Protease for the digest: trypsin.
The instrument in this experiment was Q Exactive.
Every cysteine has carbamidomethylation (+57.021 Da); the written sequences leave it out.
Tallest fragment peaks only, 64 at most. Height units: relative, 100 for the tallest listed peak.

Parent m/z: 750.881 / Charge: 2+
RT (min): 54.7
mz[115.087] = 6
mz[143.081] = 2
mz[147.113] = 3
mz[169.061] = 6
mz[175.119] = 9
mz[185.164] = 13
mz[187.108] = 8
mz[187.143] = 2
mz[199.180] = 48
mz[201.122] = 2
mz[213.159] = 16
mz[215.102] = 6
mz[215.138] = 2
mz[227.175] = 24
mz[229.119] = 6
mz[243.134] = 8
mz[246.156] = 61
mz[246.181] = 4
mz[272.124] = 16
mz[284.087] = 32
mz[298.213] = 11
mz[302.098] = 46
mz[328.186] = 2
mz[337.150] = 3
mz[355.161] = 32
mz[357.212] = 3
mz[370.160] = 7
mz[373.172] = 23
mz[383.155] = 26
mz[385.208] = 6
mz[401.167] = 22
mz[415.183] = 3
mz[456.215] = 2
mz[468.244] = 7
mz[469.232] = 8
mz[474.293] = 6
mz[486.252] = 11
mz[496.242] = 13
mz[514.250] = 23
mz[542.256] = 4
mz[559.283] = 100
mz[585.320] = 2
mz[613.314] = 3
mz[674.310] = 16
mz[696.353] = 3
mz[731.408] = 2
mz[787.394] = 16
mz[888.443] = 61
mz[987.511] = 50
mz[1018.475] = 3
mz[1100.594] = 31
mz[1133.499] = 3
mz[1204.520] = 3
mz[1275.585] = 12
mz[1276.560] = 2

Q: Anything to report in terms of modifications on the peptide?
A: Modifications to report: none.

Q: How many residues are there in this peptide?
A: A total of 14 residues.

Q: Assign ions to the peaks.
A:
b_2-H2O	169.061
y_1	175.119
internal VL-CO	185.164
internal DV-CO	187.108
internal TL-CO	187.143
internal VT	201.122
internal VL	213.159
internal DV	215.102
internal TL	215.138
internal LD	229.119
y_2	246.156
internal GDV	272.124
b_3-H2O	284.087
b_3	302.098
internal DVL	328.186
a_4	373.172
b_4-H2O	383.155
internal GDVL	385.208
b_4	401.167
b_5-H2O	496.242
b_5	514.250
y_5-NH3	542.256
y_5	559.283
a_6	585.320
b_6	613.314
y_6	674.310
b_7-H2O	696.353
y_7	787.394
y_8	888.443
y_9	987.511
y_10	1100.594

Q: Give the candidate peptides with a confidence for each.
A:
1. EGDVLVTLDPTDAR, probability 99%

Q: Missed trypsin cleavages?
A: Count: 0.

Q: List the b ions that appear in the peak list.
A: b3, b4, b5 and b6.

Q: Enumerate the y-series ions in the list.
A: y1, y2, y5, y6, y7, y8, y9 and y10.